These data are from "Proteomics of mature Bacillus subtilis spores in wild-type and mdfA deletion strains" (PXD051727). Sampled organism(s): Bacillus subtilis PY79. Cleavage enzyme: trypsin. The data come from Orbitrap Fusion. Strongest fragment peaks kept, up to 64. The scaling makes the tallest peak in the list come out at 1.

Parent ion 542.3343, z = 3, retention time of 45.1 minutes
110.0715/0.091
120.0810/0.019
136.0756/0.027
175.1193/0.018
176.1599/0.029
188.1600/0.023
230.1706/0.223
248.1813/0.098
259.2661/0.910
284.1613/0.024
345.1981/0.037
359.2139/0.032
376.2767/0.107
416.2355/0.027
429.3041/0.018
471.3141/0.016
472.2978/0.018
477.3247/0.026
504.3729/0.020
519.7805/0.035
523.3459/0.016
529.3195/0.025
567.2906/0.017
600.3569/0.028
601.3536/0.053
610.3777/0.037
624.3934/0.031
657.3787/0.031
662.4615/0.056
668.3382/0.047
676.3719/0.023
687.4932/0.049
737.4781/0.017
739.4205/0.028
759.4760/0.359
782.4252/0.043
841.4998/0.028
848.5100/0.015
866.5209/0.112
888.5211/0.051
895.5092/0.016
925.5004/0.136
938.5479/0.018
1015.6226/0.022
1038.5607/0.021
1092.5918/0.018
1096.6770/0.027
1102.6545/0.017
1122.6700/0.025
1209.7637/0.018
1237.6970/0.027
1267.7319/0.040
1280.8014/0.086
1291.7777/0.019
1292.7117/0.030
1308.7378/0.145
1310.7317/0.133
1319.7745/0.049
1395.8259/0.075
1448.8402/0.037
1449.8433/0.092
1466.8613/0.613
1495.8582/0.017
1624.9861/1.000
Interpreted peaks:
376.28,y(1)
523.35,y(2)
610.38,y(3)
739.42,y(4)
1096.68,y(5)
1209.76,y(6)
1280.80,y(7)
345.20,b(1)
416.24,b(2)
529.32,b(3)
1015.62,b(5)
1102.65,b(6)
1624.99,prec
120.08,imm. F
230.17,whole tag
Possible peptides:
1) [TMT6plex]-DAIK[TMT6plex]ESFK[TMT6plex]	probable
Modified residues: a TMT 6/10/11-plex tag on the N-terminus, a TMT 6/10/11-plex tag on K4 and a TMT 6/10/11-plex tag on K8; Monoisotopic mass: 1623.9804 Da; Precursor error: +0.4 ppm; Bond coverage: 7 of 7; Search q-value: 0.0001; Protein: DNA topoisomerase 1 (topA, P39814); Location: 116-123; Order taken from the database: none